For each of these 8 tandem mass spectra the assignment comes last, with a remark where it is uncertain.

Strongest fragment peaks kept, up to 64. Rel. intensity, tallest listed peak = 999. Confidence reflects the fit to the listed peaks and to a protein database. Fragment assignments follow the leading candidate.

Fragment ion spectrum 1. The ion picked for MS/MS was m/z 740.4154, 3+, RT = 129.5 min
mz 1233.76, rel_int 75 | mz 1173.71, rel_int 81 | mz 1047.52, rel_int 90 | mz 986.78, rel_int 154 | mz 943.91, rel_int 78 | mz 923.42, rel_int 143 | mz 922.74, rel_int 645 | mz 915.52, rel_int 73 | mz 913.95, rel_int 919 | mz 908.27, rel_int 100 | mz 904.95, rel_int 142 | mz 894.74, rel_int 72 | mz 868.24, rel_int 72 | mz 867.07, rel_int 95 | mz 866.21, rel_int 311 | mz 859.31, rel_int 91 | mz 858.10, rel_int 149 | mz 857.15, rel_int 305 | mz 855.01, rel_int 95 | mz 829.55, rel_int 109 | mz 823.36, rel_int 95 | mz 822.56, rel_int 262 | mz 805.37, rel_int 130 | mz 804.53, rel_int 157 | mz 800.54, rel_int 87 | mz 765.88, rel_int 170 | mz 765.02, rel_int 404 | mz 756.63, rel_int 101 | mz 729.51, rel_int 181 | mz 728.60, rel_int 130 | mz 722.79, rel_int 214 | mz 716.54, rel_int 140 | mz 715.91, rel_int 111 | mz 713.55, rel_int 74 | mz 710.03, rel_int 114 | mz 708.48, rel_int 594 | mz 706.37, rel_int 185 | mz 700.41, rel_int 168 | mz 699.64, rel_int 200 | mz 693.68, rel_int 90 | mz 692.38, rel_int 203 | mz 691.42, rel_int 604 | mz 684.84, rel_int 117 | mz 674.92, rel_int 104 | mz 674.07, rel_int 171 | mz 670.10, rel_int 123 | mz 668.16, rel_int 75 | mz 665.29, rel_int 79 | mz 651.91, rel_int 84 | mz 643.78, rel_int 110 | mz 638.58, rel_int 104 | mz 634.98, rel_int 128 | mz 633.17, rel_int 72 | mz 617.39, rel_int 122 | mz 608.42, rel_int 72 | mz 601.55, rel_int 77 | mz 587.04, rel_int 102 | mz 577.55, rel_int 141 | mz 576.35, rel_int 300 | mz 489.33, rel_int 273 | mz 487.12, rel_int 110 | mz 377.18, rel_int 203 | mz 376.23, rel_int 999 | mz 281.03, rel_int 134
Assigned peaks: 376.23 is y1 +K[TMT6plex], 489.33 is y2 +L, 576.35 is y3 +S, 691.42 is y4 +D, 804.53 is y5 +L, 1047.52 is y7 +NE, 1233.76 is y8 +W, 617.39 is y8++, 674.07 is y9++ +L, 729.51 is b4, 587.04 is b8++, 643.78 is b9++ +N, 708.48 is b10++ +E, 765.02 is b11++ +L, 822.56 is b12++ +D, 866.21 is b13++ +S, 922.74 is b14++ +L, 915.52 is y6-H2O, 608.42 is y8-H2O++, 634.98 is b9-H2O++, 857.15 is b13-H2O++, 913.95 is b14-H2O++ or b14-NH3++, 377.18 is y1 isotope, 692.38 is y4 isotope
Top hit: EK[TMT6plex]EISGLWNELDSLK[TMT6plex] (confident)

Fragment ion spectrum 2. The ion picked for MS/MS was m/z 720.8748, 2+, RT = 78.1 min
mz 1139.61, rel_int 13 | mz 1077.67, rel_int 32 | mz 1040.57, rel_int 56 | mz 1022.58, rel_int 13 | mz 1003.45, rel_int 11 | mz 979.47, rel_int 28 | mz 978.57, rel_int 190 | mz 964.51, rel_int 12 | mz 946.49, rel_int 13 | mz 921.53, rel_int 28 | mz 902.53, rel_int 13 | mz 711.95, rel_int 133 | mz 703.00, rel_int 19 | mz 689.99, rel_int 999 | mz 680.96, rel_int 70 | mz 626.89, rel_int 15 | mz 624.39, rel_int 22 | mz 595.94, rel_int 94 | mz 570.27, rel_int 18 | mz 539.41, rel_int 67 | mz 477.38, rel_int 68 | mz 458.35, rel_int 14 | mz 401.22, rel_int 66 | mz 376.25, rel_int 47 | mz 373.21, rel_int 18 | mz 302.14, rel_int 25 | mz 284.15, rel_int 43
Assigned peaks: none
Top hit: unassigned

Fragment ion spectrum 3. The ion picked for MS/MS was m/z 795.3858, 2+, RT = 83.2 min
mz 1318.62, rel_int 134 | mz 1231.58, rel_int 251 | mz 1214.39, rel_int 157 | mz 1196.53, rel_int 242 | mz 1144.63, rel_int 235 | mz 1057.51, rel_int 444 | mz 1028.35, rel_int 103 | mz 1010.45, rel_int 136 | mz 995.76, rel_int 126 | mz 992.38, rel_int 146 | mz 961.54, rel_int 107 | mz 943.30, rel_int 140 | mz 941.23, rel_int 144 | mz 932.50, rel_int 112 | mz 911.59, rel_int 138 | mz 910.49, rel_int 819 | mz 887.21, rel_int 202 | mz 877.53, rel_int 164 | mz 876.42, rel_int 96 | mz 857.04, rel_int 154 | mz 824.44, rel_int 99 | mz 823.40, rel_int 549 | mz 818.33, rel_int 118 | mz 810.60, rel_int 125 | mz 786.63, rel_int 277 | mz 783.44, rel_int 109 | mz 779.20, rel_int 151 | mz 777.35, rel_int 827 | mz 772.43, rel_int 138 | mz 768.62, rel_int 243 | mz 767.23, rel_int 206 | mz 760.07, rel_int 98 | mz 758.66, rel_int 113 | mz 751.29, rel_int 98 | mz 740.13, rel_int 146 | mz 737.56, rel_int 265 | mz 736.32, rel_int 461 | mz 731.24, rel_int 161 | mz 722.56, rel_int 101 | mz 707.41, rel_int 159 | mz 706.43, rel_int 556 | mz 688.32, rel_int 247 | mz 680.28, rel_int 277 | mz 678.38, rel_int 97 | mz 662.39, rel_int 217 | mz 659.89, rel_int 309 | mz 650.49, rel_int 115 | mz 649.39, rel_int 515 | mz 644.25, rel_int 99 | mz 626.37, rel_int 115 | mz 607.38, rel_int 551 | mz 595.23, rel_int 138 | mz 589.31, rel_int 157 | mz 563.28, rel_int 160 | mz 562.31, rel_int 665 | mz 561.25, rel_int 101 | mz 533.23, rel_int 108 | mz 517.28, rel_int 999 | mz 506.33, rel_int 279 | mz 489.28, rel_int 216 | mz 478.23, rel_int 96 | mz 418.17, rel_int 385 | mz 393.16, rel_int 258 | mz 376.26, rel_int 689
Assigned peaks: 376.26 is y1 +K[TMT6plex], 562.31 is y2 +W, 649.39 is y3 +S, 736.32 is y4 +S, 823.40 is y5 +S, 910.49 is y6 +S, 1057.51 is y7 +F, 1144.63 is y8 +S, 1231.58 is y9 +S, 1318.62 is y10 +S, 659.89 is y10++, 533.23 is b6, 680.28 is b7 +F, 767.23 is b8 +S, 941.23 is b10 +SS, 1028.35 is b11 +S, 1214.39 is b12 +W, 1010.45 is b11-H2O, 1196.53 is b12-H2O, 418.17 is a5, 786.63 is prec-H2O++, 563.28 is y2 isotope, 650.49 is y3 isotope, 824.44 is y5 isotope, 911.59 is y6 isotope
Top hit: DGVSSSFSSSSWK[TMT6plex] (confident)

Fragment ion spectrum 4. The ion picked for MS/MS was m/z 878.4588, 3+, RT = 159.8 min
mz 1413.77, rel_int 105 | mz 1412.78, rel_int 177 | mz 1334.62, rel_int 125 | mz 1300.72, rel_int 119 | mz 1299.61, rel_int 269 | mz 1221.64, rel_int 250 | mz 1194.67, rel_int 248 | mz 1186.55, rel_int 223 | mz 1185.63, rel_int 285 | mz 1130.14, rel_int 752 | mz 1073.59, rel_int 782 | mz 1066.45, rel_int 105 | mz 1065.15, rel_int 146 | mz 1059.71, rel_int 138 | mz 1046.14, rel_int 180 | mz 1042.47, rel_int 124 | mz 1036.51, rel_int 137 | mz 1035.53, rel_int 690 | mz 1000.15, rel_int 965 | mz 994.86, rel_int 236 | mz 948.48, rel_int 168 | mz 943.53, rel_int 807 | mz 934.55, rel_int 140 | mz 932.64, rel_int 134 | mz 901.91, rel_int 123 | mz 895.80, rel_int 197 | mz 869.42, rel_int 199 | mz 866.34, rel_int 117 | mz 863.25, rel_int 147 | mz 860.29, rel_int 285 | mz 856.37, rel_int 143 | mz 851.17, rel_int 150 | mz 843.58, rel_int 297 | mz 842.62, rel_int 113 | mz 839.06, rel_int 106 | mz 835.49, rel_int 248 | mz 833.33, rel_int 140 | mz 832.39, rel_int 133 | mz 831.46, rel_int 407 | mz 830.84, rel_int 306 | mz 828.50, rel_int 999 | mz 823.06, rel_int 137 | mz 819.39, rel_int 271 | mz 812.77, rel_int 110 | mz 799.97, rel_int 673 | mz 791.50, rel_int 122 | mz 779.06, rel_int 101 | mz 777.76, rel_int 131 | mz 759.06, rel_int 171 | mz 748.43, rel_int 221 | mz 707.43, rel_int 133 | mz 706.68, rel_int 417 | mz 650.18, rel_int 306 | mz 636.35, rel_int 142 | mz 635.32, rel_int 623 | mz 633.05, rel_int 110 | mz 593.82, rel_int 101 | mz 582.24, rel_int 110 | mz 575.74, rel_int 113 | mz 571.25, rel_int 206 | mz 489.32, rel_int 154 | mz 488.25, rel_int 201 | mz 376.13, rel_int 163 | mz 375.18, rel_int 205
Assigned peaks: 375.18 is y3 +EAR, 488.25 is y4 +L, 635.32 is y5 +F, 748.43 is y6 +I, 819.39 is y7 +A, 948.48 is y8 +E, 1035.53 is y9 +S, 1221.64 is y10 +W, 1334.62 is y11 +L, 901.91 is y16++, 831.46 is b5, 1042.47 is b7 +PN, 1299.61 is b10 +SGI, 650.18 is b10++, 1412.78 is b11 +L, 706.68 is b11++, 799.97 is b12++ +W, 843.58 is b13++ +S, 943.53 is b15++ +EA, 1000.15 is b16++ +I, 1073.59 is b17++ +F, 1130.14 is b18++ +L, 1194.67 is b19++ +E, 934.55 is b15-H2O++, 1185.63 is b19-H2O++, 636.35 is y5 isotope, 832.39 is b5 isotope, 1036.51 is y9 isotope, 1300.72 is b10 isotope, 1413.77 is b11 isotope
Top hit: [TMT6plex]-ALQEC[Carbamidomethyl]PNSGILWSEAIFLEAR (confident)

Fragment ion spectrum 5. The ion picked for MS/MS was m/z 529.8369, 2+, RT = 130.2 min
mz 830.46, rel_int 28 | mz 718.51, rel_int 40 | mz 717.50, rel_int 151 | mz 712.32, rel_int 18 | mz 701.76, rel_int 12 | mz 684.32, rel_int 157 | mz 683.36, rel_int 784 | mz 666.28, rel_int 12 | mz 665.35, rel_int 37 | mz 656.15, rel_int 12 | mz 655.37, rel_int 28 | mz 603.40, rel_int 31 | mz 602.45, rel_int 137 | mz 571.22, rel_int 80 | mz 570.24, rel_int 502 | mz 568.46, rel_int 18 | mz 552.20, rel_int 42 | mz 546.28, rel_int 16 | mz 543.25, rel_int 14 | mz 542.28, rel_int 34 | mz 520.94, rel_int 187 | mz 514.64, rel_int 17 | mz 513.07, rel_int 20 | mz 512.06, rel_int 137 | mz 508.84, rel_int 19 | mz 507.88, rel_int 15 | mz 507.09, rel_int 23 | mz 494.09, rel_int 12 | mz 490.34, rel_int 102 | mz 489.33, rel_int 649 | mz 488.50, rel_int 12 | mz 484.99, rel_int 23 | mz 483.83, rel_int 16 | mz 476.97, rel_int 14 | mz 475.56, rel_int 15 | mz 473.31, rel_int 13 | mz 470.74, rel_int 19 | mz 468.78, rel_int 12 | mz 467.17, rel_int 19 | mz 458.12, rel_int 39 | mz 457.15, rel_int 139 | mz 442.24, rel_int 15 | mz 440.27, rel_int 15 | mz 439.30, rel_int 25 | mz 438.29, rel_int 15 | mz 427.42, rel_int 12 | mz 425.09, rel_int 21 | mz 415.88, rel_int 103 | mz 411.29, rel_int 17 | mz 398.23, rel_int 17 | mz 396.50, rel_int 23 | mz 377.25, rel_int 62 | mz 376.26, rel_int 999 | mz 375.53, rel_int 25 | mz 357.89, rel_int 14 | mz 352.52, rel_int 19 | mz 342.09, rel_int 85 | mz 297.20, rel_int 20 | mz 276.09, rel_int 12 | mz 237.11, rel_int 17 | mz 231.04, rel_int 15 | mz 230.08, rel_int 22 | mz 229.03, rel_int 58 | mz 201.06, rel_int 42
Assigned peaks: 376.26 is y1 +K[TMT6plex], 489.33 is y2 +I, 602.45 is y3 +L, 717.50 is y4 +D, 830.46 is y5 +L, 415.88 is y5++, 229.03 is b2 +DL, 342.09 is b3 +L, 457.15 is b4 +D, 570.24 is b5 +L, 683.36 is b6 +I, 439.30 is b4-H2O, 552.20 is b5-H2O, 665.35 is b6-H2O, 201.06 is a2, 542.28 is a5, 655.37 is a6, 520.94 is prec-H2O++, 377.25 is y1 isotope, 458.12 is b4 isotope, 490.34 is y2 isotope, 571.22 is b5 isotope, 603.40 is y3 isotope, 666.28 is b6-H2O isotope, 684.32 is b6 isotope, 718.51 is y4 isotope
Top hit: DLLDLIK[TMT6plex] (confident)

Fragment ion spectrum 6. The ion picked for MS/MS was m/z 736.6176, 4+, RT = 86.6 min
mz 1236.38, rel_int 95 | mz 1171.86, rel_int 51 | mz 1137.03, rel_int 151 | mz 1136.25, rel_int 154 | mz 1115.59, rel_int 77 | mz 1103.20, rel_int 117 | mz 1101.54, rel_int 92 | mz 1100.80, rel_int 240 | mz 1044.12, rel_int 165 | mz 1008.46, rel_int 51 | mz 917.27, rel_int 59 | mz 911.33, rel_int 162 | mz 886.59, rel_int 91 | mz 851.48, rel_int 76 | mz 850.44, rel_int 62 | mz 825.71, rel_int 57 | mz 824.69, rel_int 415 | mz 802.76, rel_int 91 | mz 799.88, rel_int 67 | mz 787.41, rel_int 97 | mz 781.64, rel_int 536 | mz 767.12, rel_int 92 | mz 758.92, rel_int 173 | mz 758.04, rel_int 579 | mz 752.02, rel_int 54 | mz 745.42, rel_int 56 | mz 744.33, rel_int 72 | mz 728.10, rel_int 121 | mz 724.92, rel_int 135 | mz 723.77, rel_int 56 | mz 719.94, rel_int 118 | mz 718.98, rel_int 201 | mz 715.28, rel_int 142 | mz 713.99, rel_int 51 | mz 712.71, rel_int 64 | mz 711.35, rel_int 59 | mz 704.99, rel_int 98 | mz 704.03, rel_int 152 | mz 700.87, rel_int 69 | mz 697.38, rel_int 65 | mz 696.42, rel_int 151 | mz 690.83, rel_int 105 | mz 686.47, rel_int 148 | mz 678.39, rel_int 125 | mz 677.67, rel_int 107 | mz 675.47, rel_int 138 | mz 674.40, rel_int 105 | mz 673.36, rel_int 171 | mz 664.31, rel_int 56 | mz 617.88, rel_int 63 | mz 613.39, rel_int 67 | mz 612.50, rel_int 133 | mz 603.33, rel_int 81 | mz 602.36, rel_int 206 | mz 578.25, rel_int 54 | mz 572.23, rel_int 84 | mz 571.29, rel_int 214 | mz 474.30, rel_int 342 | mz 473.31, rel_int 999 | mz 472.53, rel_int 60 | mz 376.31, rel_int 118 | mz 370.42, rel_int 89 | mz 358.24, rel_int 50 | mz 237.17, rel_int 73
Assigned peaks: 376.31 is y1 +K[TMT6plex], 473.31 is y2 +P, 237.17 is y2++, 602.36 is y3 +E, 673.36 is y4 +A, 744.33 is y5 +A, 1103.20 is y17++, 571.29 is b4, 370.42 is b6++ +PA, 612.50 is b10++, 799.88 is b13++ +MDE, 1008.46 is b16++ +C[Carbamidomethyl]EQ, 1044.12 is b17++ +A, 1100.80 is b18++ +L, 1136.25 is b19++ +A, 1236.38 is b21++ +AE, 358.24 is y1-H2O, 474.30 is y2 isotope, 572.23 is b4 isotope, 603.33 is y3 isotope
Top hit: K[TMT6plex]AAAPAPEEEMDEC[Carbamidomethyl]EQALAAEPK[TMT6plex] (fairly confident); else [TMT6plex]-KAAAPAPEEEMDEC[Carbamidomethyl]EQALAAEPK[TMT6plex] (doubtful)
The doubt is over which residue is modified.

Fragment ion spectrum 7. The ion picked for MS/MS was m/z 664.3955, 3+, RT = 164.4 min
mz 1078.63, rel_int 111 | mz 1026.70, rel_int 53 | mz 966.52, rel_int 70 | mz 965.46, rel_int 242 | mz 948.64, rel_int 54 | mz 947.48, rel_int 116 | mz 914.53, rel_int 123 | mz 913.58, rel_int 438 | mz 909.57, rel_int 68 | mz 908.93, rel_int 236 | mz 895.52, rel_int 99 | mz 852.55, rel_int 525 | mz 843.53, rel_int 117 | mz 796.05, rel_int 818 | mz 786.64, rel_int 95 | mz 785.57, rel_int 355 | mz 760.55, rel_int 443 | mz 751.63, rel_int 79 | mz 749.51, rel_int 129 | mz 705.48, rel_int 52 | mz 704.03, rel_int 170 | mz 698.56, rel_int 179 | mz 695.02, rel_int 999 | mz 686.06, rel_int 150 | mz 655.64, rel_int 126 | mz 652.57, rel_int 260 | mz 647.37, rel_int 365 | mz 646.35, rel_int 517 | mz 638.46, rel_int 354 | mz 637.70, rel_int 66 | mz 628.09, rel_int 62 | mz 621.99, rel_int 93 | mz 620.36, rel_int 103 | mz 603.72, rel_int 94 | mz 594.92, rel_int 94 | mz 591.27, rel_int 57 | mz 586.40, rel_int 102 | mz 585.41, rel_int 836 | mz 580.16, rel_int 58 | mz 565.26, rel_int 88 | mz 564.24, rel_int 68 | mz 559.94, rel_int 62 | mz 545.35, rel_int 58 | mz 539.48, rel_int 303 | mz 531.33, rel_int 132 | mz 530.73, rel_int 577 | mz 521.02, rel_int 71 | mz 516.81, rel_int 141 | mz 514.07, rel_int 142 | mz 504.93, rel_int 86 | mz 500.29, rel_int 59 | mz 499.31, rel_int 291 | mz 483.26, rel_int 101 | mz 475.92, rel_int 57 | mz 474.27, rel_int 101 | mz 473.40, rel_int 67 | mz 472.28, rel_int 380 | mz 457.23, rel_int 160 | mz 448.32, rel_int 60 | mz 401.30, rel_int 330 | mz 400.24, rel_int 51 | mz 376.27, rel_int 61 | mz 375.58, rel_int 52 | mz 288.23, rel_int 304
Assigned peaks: 288.23 is y2 +IR, 401.30 is y3 +I, 472.28 is y4 +A, 585.41 is y5 +I, 698.56 is y6 +I, 785.57 is y7 +S, 913.58 is y8 +Q, 457.23 is y8++, 1026.70 is y9 +I, 514.07 is y9++, 564.24 is y10++ +T, 621.99 is y11++ +N[Deamidated], 400.24 is b2 +[TMT6plex]-AV, 499.31 is b3 +V, 749.51 is b5 +YS, 965.46 is b7 +N[Deamidated]T, 483.26 is b7++, 1078.63 is b8 +I, 603.72 is b9++ +Q, 704.03 is b11++ +SI, 760.55 is b12++ +I, 796.05 is b13++ +A, 852.55 is b14++ +I, 908.93 is b15++ +I, 448.32 is y8-H2O++, 504.93 is y9-H2O++, 947.48 is b7-H2O, 530.73 is b8-H2O++, 594.92 is b9-H2O++, 638.46 is b10-H2O++, 695.02 is b11-H2O++, 843.53 is b14-H2O++, 473.40 is y4 isotope, 500.29 is b3 isotope, 586.40 is y5 isotope, 786.64 is y7 isotope, 914.53 is y8 isotope, 948.64 is b7-H2O isotope, 966.52 is b7 isotope
Top hit: [TMT6plex]-AVVYSN[Deamidated]TIQSIIAIIR (fairly confident)

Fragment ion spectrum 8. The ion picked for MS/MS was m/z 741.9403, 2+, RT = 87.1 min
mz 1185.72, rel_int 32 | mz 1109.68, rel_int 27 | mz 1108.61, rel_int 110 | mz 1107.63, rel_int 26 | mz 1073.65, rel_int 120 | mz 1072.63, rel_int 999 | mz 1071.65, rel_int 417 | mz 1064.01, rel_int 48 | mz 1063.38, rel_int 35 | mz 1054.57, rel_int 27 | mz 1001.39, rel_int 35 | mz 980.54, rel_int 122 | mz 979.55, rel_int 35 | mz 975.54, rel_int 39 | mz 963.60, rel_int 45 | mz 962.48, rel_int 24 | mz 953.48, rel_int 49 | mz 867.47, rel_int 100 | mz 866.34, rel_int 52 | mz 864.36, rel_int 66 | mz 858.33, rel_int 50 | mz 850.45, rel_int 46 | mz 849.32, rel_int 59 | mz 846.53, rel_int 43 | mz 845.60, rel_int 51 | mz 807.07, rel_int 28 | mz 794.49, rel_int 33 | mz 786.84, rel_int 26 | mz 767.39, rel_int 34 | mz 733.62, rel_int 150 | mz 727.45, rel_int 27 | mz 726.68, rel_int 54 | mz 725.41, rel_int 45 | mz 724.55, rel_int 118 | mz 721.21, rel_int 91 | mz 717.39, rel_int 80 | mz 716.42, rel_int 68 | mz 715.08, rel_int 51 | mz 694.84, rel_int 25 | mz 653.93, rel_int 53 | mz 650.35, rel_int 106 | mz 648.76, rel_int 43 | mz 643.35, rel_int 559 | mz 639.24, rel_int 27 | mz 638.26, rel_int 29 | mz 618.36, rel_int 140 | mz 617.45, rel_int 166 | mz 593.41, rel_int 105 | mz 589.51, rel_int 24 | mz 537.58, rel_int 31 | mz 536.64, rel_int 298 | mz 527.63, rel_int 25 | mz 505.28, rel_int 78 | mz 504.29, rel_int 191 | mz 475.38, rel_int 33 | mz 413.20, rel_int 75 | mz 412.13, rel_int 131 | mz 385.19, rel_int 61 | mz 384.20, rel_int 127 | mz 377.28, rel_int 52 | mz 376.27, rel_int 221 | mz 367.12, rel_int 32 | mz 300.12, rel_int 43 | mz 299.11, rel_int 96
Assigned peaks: 376.27 is y1 +K[TMT6plex], 504.29 is y2 +Q, 617.45 is y3 +I, 716.42 is y4 +V, 845.60 is y5 +E, 1071.65 is y7 +PE, 650.35 is y9++ +NL, 299.11 is b3 +LAN, 412.13 is b4 +L, 638.26 is b6 +PE, 767.39 is b7 +E, 866.34 is b8 +V, 979.55 is b9 +I, 1107.63 is b10 +Q, 1054.57 is y7-NH3, 849.32 is b8-NH3, 962.48 is b9-NH3, 384.20 is a4, 377.28 is y1 isotope, 505.28 is y2 isotope
Top hit: LANLPEEVIQK[TMT6plex] (confident)

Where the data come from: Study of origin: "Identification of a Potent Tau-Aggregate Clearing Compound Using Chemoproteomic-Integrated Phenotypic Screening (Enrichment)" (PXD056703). Taxonomy: Homo sapiens. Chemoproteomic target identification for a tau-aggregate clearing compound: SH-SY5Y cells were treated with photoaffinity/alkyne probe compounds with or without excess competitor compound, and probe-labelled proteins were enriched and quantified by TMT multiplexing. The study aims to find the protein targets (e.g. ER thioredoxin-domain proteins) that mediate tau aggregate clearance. Experimental condition: strain: SH-SY5Y; material: cell lysate; extract: streptavidin enrichment of probe-labelled proteins. Peptides were generated by digestion with trypsin. Instrument: Orbitrap Fusion Lumos (fragmentation by CID). The fragment scans are low resolution (about ±0.5 m/z).